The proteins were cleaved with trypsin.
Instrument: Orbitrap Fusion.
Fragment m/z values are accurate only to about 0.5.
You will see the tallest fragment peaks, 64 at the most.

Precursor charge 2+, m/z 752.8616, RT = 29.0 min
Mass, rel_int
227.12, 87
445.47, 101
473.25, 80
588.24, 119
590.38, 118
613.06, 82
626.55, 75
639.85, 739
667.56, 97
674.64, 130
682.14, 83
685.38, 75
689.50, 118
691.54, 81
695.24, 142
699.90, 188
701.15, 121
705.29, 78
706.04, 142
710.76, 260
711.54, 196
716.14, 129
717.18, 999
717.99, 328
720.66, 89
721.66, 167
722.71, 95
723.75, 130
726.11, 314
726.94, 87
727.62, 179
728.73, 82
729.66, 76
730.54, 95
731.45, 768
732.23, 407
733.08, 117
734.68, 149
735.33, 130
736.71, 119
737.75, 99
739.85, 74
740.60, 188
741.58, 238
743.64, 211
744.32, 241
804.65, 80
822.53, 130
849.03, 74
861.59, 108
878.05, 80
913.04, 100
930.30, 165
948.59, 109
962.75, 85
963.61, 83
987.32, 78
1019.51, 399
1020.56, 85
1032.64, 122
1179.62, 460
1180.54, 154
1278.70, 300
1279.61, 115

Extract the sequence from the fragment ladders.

The precursor sits at m/z 752.8616 with charge 2+, so the neutral mass is 1503.709 Da.

y-ion ladder, read starting at the C-terminus, from H2O plus a proton (19.018):
y? 473.25: +454.23 = a gap of unknown composition
y? 588.24: +114.99 = D
y? 861.59: +273.35 = a gap (could be C(+57.02) + L/I, or S + W, in either order)
y? 962.75: +101.16 = T
y? 1019.51: +56.76 = G
y? 1179.62: +160.11 = C(+57.02)
y? 1278.70: +99.08 = V
What remains between the final y ion and the whole peptide (MH+)? 226.02 = a gap (could be E + P, or L/I + L/I, in either order)

b series, reading in from the N-terminus, initial value a proton (1.007):
b2 227.12: +226.11 = a gap (could be E + P, or L/I + L/I, in either order)
b? 804.65: +577.53 = a gap of unknown composition
b? 1032.64: +227.99 = a gap (could be D + L/I, or E + V, or M + P, or N + N, in either order)
What remains between the final b ion and the whole peptide (MH+, less water)? 454.07 = a gap of unknown composition

Between the cleavages of b 804.65 and y 861.59, by the precursor mass: 160.52 = C(+57.02)
Between the cleavages of b 804.65 and y 588.24, by the precursor mass: 112.83 = L/I

Sequence with mass gaps: (226.11 Da)VC(+57.02)GTC(+57.02)LD(454.23 Da). L stands for leucine or isoleucine, which have the same mass.

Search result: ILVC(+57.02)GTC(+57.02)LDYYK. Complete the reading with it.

The gap of 226.11 is IL, calculated 226.168.
The gap of 454.23 is YYK, calculated 454.222.
Peptide mass: 1503.710 Da (calculated).

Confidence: confident
Ions assigned: 473.25 y(3); 588.24 y(4); 861.59 y(6); 962.75 y(7); 1019.51 y(8); 1179.62 y(9); 590.38 y(9)^2+; 1278.70 y(10); 639.85 y(10)^2+; 227.12 b(2); 804.65 b(7); 1032.64 b(9); 626.55 b(6)-H2O; 1020.56 y(8) M+1; 1180.54 y(9) M+1; 1279.61 y(10) M+1